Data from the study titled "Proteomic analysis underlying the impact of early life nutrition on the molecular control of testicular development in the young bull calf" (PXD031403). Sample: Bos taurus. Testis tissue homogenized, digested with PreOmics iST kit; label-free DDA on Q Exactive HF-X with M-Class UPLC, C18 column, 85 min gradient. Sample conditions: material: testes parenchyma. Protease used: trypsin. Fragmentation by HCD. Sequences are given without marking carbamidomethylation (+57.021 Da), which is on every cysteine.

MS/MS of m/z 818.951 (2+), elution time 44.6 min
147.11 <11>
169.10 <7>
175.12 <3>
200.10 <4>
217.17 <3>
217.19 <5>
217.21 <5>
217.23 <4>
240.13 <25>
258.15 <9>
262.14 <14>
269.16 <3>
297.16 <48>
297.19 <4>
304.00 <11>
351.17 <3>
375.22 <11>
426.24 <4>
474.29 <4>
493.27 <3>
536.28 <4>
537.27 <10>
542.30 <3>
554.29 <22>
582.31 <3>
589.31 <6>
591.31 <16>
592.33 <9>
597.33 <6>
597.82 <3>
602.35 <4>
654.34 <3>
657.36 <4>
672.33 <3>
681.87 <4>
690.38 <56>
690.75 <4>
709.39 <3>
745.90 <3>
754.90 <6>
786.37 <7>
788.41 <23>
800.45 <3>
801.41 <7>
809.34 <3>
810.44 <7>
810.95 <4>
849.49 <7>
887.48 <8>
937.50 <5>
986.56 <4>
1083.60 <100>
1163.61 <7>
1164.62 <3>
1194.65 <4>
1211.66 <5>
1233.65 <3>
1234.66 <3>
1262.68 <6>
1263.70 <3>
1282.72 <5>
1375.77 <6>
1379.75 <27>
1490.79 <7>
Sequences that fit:
* KEPAQPVVGEQVLDK, 0.99
Chemical formula: C72H121N19O24
Theoretical neutral mass: 1635.8832 Da
Intensity explained: 78%
Bond coverage: 13 of 14
Protein: Protein 4.1 (EPB41L2, A0A3Q1LWK1)
Position in protein: 100-114
Organism: Bos taurus
Observed mass: 1635.887 Da
Explained peaks:
- y1, 147.11
- y2, 262.14
- y3, 375.22
- y4, 474.29
- y5, 602.35
- y7, 788.41
- y8, 887.48
- y9, 986.56
- y10, 1083.60
- y10++, 542.30
- y11, 1211.66
- y12, 1282.72
- y13, 1379.75
- y13++, 690.38
- y14++, 754.90
- b2, 258.15
- b5, 554.29
- b8, 849.49
- b11, 1163.61
- b11++, 582.31
- b12, 1262.68
- b13, 1375.77
- b14, 1490.79
- b14++, 745.90
- y11-NH3, 1194.65
- y11-H2O++, 597.33
- y11-NH3++, 597.82
- y13-NH3++, 681.87
- b2-H2O, 240.13
- b5-H2O, 536.28
- b5-NH3, 537.27
- p-NH3++, 810.44
- int PA, 169.10
- int AQ, 200.10
- int PAQ, 297.16
- int PAQPV, 493.27